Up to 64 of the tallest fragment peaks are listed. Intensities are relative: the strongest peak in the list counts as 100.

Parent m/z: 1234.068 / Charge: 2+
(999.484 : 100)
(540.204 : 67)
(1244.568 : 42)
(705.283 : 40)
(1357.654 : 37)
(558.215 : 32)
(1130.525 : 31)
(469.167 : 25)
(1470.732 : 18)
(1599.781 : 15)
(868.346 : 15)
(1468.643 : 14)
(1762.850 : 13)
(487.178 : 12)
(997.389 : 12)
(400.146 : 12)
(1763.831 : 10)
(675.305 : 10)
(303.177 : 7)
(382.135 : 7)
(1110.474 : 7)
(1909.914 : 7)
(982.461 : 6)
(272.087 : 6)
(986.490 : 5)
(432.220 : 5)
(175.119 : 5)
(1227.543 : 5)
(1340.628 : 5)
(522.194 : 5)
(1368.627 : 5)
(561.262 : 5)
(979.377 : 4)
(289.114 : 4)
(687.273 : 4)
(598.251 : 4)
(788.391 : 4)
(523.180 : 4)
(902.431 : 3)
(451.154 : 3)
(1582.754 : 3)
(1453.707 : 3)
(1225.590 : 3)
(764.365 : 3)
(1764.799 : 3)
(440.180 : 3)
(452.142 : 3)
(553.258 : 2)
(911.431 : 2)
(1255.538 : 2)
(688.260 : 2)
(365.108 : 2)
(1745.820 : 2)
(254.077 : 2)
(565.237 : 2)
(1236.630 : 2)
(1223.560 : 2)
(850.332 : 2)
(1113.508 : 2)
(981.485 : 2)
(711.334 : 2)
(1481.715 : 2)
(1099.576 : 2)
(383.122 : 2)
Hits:
- (fo)-DQQSAFYEILNMPNLNEEQR, probability 0.85
Modifications: formylation on the N-terminus | Chemical formula: C105H159N29O38S | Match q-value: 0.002 | Protein: Immunoglobulin G-binding protein A (spa, P38507) | Observed mass: 2466.121 Da | Order taken from the database: D1-Q2
Assignments:
175.12 y1
254.08 b2-H2O
272.09 b2
303.18 y2
382.14 b3-H2O
383.12 b3-NH3
400.15 b3
432.22 y3
440.18 int. FYE
469.17 b4-H2O
487.18 b4
540.20 b5-H2O
558.22 b5
561.26 y4
675.31 y5
687.27 b6-H2O
688.26 b6-NH3
705.28 b6
788.39 y6
850.33 b7-H2O
868.35 b7
902.43 y7
979.38 b8-H2O
982.46 y8-NH3
997.39 b8
999.48 y8
1110.47 b9
1113.51 y9-NH3
1130.53 y9
1223.56 b10
1227.54 y10-NH3
1244.57 y10
1340.63 y11-NH3
1357.65 y11
1453.71 y12-NH3
1468.64 b12
1470.73 y12
1582.75 y13-NH3
1599.78 y13
1745.82 y14-NH3
1762.85 y14
1909.91 y15

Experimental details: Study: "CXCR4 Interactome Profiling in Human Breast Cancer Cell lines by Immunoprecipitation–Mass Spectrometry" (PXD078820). The biological material was derived from Homo sapiens. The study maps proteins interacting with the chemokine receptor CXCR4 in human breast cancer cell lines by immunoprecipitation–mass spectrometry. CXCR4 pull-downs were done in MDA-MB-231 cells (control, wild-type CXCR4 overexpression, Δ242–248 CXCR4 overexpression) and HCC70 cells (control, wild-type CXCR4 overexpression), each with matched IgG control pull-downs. CXCR4 or IgG immunoprecipitates (25 µg) reduced with TCEP, alkylated with iodoacetamide, trypsin-digested 16 h at 37 °C, C18 desalted. Sample details: material: breast cancer cells; treatment: IgG control immunoprecipitation. The protease here was trypsin. Spectra were recorded on Q Exactive HF using HCD fragmentation.